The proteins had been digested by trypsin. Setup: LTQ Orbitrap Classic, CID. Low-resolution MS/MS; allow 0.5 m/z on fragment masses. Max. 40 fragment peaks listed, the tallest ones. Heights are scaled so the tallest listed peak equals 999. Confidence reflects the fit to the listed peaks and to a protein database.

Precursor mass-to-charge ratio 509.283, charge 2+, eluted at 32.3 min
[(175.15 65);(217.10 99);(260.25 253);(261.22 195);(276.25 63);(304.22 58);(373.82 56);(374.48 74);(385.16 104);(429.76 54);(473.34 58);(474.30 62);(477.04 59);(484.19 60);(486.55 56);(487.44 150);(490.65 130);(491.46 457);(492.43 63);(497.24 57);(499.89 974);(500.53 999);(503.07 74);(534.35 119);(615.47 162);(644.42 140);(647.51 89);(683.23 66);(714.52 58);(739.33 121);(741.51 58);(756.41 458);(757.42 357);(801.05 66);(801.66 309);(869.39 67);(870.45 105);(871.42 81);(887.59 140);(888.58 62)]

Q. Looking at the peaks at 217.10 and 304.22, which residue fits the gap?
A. gap=87.12; residue=serine (S); residue mass=87.03

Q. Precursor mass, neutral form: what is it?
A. That works out to 1016.551 Da: (m/z − 1.00728) × 2.

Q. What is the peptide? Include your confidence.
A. TDSVQILNK (confidence 99%)

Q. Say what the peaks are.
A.
217.10  b2
276.25  a3
304.22  b3
374.48  y3
385.16  b4-H2O
487.44  y4
500.53  p-H2O++
615.47  y5
644.42  b6
714.52  y6
739.33  b7-H2O
801.66  y7

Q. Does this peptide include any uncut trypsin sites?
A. Zero.

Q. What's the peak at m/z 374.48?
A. m/z 374.48 = y3; the last 3 residues (LNK), charge 1+.

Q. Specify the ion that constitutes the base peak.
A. mz=500.53; ion=p-H2O++; description=the whole peptide after loss of water

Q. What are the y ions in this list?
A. y3, y4, y5, y6 and y7.